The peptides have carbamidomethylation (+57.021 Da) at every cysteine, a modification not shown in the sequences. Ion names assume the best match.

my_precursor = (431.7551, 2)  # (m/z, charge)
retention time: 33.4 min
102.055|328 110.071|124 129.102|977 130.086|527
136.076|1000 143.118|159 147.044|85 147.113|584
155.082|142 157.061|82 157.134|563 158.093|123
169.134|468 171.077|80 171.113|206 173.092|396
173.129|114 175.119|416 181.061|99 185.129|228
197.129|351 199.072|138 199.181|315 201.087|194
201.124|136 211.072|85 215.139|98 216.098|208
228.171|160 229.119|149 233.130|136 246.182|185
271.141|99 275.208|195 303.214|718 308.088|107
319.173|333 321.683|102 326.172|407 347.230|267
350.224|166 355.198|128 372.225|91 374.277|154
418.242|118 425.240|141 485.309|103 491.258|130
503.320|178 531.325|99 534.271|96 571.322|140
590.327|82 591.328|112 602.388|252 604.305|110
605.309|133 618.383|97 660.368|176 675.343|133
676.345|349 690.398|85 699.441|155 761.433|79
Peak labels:
- 147.113: y1 +K
- 275.208: y2 +K
- 374.277: y3 +V
- 503.320: y4 +E
- 602.388: y5 +V
- 699.441: y6 +P
- 350.224: y6 2+
- 129.102: y1-H2O
- 130.086: y1-NH3
- 485.309: y4-H2O
- 233.130: a2
- 326.172: internal-PVE
- 425.240: internal-PVEV
- 102.055: immonium E
- 136.076: immonium Y
Peptide candidates:
- YPVEVKK [99%]
Calculated monoisotopic mass: 861.4960 Da; Intensity explained: 37%; Cleavages seen: 6 of 6; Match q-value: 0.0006; Protein match: Phosphoglycerate mutase family protein (HMPREF0397_1587, D5REF2); Residues: 99-105

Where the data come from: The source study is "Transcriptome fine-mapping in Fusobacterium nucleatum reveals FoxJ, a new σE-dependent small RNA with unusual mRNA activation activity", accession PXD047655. This one is from Fusobacterium nucleatum subsp. nucleatum ATCC 23726. Recorded for this sample: strain: ATCC 23726; material: cells; genome: NZ_CP028109.1. Protease used: trypsin. Instrument: Orbitrap Fusion, HCD.